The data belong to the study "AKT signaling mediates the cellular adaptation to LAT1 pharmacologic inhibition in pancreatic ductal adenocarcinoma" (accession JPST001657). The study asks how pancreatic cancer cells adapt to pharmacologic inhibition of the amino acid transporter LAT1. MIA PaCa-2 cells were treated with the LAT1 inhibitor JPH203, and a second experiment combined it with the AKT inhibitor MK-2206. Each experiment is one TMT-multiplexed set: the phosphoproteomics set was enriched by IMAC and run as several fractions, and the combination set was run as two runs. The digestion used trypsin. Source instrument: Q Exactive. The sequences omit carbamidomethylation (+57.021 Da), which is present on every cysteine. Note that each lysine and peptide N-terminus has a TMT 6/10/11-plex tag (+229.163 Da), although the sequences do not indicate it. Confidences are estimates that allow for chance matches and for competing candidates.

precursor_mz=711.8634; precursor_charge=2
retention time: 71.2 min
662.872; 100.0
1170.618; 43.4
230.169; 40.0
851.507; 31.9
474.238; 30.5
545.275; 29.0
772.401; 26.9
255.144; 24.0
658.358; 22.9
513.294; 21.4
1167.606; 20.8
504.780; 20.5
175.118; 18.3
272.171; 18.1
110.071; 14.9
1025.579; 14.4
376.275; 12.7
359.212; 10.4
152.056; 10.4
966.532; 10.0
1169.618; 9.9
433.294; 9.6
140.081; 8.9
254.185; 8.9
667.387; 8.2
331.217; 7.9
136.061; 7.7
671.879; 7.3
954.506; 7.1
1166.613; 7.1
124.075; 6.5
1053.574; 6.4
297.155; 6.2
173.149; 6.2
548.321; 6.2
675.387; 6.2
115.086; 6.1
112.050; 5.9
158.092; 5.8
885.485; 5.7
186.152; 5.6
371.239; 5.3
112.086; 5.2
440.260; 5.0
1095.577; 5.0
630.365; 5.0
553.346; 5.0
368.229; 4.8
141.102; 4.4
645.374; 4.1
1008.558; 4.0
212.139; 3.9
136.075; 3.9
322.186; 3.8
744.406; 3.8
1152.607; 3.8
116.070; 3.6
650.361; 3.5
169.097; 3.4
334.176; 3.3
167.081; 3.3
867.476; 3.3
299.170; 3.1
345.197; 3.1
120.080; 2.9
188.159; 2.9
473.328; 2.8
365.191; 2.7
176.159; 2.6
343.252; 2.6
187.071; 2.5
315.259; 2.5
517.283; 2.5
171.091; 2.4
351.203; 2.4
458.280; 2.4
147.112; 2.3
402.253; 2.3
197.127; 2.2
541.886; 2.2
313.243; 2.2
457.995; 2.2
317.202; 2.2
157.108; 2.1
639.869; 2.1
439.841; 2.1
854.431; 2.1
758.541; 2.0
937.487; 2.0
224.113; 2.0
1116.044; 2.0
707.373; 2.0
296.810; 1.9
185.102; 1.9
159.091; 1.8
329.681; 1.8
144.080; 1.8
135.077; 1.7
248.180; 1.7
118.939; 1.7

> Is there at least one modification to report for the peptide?
Affirmative: phosphorylation on S7.

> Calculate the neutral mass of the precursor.
It comes to 1421.712 Da, via (m/z − 1.00728) × 2.

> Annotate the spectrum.
y1 +R at 175.12, y2 +P at 272.17, y3 +V at 371.24, b1 +E at 359.21, b2 +D at 474.24, b3 +A at 545.28, b4 +L at 658.36, b5 +N at 772.40, b6 +L at 885.49, y1-H2O at 157.11, y1-NH3 at 158.09, y2-NH3 at 255.14, y4-H3PO4 at 440.26, y5-H3PO4 at 553.35, y6-H3PO4 at 667.39, y8-H3PO4 at 851.51, y9-H3PO4 at 966.53, b6-H2O at 867.48, b7-H3PO4 at 954.51, b8-H3PO4 at 1053.57, a1 at 331.22, a3 at 517.28, a4 at 630.37, a5 at 744.41, precursor-H3PO4²⁺ at 662.87, int(DA) at 187.07, int(VP) at 197.13, int(ALN) at 299.17, R-NH3 immonium at 112.09, cleaved tag at 230.17

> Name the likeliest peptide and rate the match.
EDALNLS(+79.97)VPR (0.99)

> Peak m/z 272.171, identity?
The peak at m/z 272.171 belongs to y2, i.e. the last 2 residues (PR), charge 1+.